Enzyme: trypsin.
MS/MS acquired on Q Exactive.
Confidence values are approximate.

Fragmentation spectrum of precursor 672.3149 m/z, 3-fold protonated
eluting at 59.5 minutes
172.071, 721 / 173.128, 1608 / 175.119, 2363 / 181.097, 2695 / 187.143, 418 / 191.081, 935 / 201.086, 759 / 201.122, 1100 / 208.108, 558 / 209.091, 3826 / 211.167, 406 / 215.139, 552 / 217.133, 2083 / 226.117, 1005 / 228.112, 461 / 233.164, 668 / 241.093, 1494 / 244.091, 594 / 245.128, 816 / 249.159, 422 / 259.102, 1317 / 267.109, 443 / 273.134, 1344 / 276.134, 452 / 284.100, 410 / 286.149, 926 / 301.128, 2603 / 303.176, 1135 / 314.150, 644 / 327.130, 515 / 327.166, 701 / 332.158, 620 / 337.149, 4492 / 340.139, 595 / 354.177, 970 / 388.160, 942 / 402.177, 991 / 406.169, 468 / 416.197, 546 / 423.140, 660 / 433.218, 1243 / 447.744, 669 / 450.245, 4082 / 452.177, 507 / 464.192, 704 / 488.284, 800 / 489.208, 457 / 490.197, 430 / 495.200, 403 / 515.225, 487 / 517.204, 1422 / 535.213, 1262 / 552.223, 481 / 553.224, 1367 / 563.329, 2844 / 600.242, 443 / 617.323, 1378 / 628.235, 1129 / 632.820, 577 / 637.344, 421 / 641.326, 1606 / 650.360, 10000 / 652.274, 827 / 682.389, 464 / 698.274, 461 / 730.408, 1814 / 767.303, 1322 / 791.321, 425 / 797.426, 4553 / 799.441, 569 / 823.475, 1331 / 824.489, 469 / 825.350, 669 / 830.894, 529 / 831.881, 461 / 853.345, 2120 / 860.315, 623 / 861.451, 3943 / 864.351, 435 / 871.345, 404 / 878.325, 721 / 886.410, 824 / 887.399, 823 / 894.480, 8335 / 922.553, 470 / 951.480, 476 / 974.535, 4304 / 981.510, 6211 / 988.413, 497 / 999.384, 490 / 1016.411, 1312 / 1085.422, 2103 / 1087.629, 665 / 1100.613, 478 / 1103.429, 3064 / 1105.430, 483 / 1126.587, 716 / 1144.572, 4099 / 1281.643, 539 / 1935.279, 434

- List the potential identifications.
  1) EPQDTYHYSPFSLFQR - 0.99

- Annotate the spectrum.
  internal SL-CO 173.128, y1 175.119, internal SL 201.122, b2-H2O 209.091, internal PF-CO 217.133, internal PQ 226.117, internal QD 244.091, internal PF 245.128, internal YH-CO 273.134, internal FQ 276.134, y2-NH3 286.149, internal YH 301.128, y2 303.176, internal SPF-H2O 314.150, a3 327.166, internal SPF 332.158, b3-H2O 337.149, internal HYS 388.160, internal TYH 402.177, y3-NH3 433.218, y7 2+ 447.744, y3 450.245, b4-H2O 452.177, internal YHY 464.192, internal DTYH 517.204, b9-H2O 2+ 552.223, b5-H2O 553.224, y4 563.329, y10 2+ 641.326, y5 650.360, y6 797.426, y13 2+ 830.894, b7-H2O 853.345, b7 871.345, y14-NH3 2+ 886.410, y7 894.480, y8 981.510, b8-H2O 1016.411, b9-H2O 1103.429, y9 1144.572, y10 1281.643

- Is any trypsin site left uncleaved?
  Count: 0.

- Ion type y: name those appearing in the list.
  y1, y2, y3, y4, y5, y6, y7, y8, y9, y10 and y13.

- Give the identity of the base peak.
  The peak at m/z 650.360 is assigned to y5, which represents the last 5 residues (SLFQR), charge 1+.

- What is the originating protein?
  Clusterin (CLU, P25473), residues 199 to 214.